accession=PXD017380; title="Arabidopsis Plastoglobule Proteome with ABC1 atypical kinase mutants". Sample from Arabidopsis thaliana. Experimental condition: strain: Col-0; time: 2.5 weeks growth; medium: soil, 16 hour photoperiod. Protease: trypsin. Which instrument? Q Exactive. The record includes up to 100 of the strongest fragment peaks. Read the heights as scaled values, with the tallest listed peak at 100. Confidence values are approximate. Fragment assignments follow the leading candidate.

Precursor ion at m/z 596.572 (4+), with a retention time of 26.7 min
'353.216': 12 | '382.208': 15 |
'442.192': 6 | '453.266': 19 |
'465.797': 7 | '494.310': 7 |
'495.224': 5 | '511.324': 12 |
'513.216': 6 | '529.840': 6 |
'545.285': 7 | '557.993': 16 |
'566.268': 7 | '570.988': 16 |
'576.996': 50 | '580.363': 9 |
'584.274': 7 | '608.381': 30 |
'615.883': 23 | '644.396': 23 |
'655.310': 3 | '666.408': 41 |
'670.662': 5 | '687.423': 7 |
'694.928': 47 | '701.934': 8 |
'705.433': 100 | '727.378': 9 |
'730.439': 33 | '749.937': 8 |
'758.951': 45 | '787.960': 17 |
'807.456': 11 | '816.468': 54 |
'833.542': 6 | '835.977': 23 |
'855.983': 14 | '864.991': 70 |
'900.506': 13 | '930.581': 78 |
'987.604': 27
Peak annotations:
353.216  y7^2
382.208  internal-PAAAA
442.192  b5
465.797  y9^2
495.224  b6-H2O
511.324  y5
566.268  b7-H2O
576.996  y17^3
584.274  b7
608.381  y6
644.396  y12^2
655.310  b8
694.928  y13^2
705.433  y7
730.439  y14^2
749.937  y15-H2O^2
758.951  y15^2
807.456  y16-H2O^2
816.468  y16^2
833.542  y8
855.983  y17-H2O^2
864.991  y17^2
900.506  y18^2
930.581  y9
Proposed peptide: DSPAAAAAPDGATATK[+57.0215]PKPPPIGPK
Match probability: 50%
Next best: DSPAAAAAPDGATATKPK[+57.0215]PPPIGPK, probability 15%; DSPAAAAAPD[+57.0215]GATATKPKPPPIGPK, probability 5%
The doubt is over which residue is modified.
Measured neutral mass: 2382.259 Da